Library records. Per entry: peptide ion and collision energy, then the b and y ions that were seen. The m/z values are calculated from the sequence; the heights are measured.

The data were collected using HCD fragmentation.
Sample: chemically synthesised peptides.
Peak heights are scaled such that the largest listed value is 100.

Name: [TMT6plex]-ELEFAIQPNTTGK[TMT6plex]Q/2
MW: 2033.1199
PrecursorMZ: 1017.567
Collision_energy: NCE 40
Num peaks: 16
359.213 84 b1
472.297 39 b2
504.334 10 y2
561.356 28 y3
601.339 100 b3
662.403 17 y4
748.408 75 b4
763.451 12 y5
819.445 89 b5
877.494 7 y6
932.529 25 b6
974.547 41 y7
1060.588 11 b7
1102.605 3 y8
1215.689 3 y9
1286.727 1 y10

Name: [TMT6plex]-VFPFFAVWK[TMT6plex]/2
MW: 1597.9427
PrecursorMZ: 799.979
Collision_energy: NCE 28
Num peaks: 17
329.239 87 b1
376.276 35 y1
476.307 100 b2
562.355 38 y2
573.360 3 b3
635.863 20 y8++
661.423 13 y3
720.428 6 b4
732.461 17 y4
867.497 6 b5
879.529 9 y5
938.534 11 b6
1026.597 4 y6
1037.602 15 b7
1123.650 48 y7
1223.682 4 b8
1270.719 18 y8

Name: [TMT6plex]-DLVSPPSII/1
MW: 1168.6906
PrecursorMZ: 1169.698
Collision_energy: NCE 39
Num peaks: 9
245.186 5 y2
345.197 100 b1
429.271 12 y4
458.281 94 b2
526.324 43 y5
557.350 57 b3
644.382 33 b4
741.434 3 b5
925.519 2 b7

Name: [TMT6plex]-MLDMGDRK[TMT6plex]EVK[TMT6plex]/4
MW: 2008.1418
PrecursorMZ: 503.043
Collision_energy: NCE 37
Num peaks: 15
361.211 6 b1
373.253 14 y5+++
376.276 8 y1
430.603 1 y7+++
474.283 100 y8+++
475.344 6 y2
481.326 10 y4++
512.276 3 b9+++
524.759 1 b7++
550.320 3 y10+++
589.322 57 b3
604.387 4 y3
720.362 1 b4
824.976 1 y10++
892.411 4 b6

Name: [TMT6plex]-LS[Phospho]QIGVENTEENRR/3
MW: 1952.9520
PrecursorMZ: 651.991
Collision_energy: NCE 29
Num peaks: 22
166.114 6 y2++
175.119 53 y1
223.135 71 y3++
287.656 47 y4++
343.254 45 b1
352.178 6 y5++
402.702 21 y6++
445.263 7 y3
459.723 100 y7++
510.253 13 b2
524.244 19 y8++
573.779 11 y9++
574.306 10 y4
602.289 58 y10++
638.311 20 b3
658.831 29 y11++
722.861 69 y12++
751.395 27 b4
808.417 24 b5
907.485 14 b6
1036.528 13 b7
1203.571 5 y10

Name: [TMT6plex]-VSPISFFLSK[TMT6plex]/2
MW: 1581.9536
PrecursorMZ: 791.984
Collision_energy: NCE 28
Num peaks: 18
329.239 100 b1
376.276 24 y1
416.271 88 b2
463.308 34 y2
576.392 21 y3
584.352 7 y8++
626.407 25 b4
627.868 22 y9++
713.440 20 b5
723.460 26 y4
860.508 15 b6
870.529 20 y5
957.561 29 y6
1007.576 15 b7
1120.660 17 b8
1167.698 52 y8
1207.692 12 b9
1254.729 56 y9

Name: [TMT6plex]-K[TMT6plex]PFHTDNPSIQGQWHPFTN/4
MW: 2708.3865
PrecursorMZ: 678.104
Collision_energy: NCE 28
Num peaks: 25
133.061 29 y1
234.108 13 y2
395.566 7 b6+++
433.580 42 b7+++
465.931 38 b8+++
478.230 24 y4
484.808 9 b4++
494.942 80 b9+++
532.636 9 b10+++
557.757 5 y9++
575.323 25 b11+++
587.428 5 b1
592.845 33 b6++
594.330 13 b12+++
615.289 13 y5
649.867 100 b7++
741.909 95 b9++
744.729 5 b15+++
798.451 38 b10++
801.368 18 y6
826.102 13 b17+++
862.480 9 b11++
986.448 53 y8
1114.506 25 y9
1227.591 11 y10

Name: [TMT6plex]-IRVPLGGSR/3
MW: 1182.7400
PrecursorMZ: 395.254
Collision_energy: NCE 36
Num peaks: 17
175.119 34 y1
250.181 90 b2++
262.151 3 y2
293.669 12 y6++
299.716 6 b3++
319.172 8 y3
343.254 25 b1
348.242 6 b4++
376.194 100 y4
404.784 4 b5++
421.254 4 y8++
433.295 10 b6++
461.805 14 b7++
489.278 50 y5
499.355 4 b2
586.331 84 y6
685.399 18 y7

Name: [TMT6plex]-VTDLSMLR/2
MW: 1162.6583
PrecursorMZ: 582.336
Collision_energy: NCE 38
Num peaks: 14
175.119 96 y1
288.203 6 y2
329.239 32 b1
419.243 4 y3
430.286 9 b2
506.276 7 y4
545.313 92 b3
619.360 100 y5
658.397 23 b4
734.387 6 y6
745.429 57 b5
835.434 28 y7
876.470 29 b6
989.554 14 b7

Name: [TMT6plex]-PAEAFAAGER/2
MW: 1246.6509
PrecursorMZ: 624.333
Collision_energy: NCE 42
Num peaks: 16
175.119 100 y1
304.162 4 y2
361.183 11 y3
398.260 20 b2
432.220 12 y4
503.257 11 y5
527.303 42 b3
598.340 65 b4
650.326 10 y6
721.363 38 y7
745.408 45 b5
816.445 30 b6
850.405 10 y8
887.482 8 b7
921.442 13 y9
944.504 9 b8

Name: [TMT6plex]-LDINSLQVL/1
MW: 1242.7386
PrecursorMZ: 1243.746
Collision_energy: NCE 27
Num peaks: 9
343.254 11 b1
359.229 1 y3
458.281 33 b2
571.365 26 b3
685.408 26 b4
772.440 32 b5
885.524 55 b6
1013.583 91 b7
1112.651 100 b8

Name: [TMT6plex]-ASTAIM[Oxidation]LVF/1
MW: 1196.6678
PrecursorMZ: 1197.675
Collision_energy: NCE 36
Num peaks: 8
301.207 15 b1
388.239 16 b2
489.287 44 b3
560.324 100 b4
673.408 71 b5
820.444 24 b6
933.528 7 b7
1032.596 1 b8

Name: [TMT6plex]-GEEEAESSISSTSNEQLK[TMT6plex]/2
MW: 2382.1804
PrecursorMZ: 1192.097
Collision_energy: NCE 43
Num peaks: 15
287.192 32 b1
376.276 99 y1
416.234 59 b2
489.360 40 y2
545.277 85 b3
617.418 19 y3
674.319 100 b4
745.357 59 b5
746.461 11 y4
874.399 64 b6
947.536 15 y6
961.431 32 b7
1048.463 29 b8
1161.547 9 b9
1248.579 14 b10